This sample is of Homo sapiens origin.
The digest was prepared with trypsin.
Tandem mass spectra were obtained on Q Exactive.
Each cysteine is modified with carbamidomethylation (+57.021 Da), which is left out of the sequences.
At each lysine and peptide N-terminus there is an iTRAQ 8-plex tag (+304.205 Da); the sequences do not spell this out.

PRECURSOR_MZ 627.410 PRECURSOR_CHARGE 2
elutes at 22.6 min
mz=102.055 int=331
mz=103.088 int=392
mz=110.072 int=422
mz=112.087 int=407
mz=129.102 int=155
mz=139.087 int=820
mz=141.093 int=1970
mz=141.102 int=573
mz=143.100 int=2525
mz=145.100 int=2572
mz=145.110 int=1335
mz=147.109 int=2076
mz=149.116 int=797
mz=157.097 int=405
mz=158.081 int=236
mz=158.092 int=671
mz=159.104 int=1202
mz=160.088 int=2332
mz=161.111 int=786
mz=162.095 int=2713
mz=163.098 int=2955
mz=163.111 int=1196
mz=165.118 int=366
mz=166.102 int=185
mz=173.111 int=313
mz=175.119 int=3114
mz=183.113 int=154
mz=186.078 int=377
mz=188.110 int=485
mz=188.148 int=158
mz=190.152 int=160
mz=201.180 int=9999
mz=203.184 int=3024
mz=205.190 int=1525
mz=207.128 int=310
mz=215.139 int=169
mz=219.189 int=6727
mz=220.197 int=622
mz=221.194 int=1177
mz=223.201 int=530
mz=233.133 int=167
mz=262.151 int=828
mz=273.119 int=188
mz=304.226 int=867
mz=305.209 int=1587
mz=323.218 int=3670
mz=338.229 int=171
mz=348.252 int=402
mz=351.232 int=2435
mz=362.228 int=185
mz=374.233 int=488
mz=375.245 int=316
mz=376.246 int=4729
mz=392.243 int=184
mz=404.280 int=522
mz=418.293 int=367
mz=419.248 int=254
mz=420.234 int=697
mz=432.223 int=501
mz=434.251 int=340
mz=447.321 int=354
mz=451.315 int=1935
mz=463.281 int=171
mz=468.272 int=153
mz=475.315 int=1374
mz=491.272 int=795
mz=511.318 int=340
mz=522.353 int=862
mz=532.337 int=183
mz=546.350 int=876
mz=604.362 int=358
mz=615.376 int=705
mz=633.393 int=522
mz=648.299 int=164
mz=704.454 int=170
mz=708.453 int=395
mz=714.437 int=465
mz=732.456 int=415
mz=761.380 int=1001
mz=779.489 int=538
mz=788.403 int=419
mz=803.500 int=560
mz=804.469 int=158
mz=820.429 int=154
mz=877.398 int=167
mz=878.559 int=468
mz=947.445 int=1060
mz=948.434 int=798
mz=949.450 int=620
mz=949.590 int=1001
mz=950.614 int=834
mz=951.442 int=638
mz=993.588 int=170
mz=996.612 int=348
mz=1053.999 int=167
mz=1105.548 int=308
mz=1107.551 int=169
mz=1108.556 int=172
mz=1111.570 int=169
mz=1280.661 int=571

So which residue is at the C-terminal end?
K, lysine.

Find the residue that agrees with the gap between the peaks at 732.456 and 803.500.
It works out to 71.044, which fits alanine (A) (residue mass 71.037).

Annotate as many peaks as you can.
451.315 (y1+ +K) | 522.353 (y2+ +A) | 708.453 (y4+ +SV) | 779.489 (y5+ +A) | 878.559 (y6+ +V) | 376.246 (b1+ +A) | 475.315 (b2+ +V) | 546.350 (b3+ +A) | 633.393 (b4+ +S) | 732.456 (b5+ +V) | 803.500 (b6+ +A) | 615.376 (b4-H2O+) | 714.437 (b5-H2O+) | 348.252 (a1+) | 447.321 (a2+) | 704.454 (a5+) | 305.209 (intact tag)

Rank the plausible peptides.
AVASVAK
How sure: high, 90%

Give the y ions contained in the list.
y1, y2, y4, y5 and y6.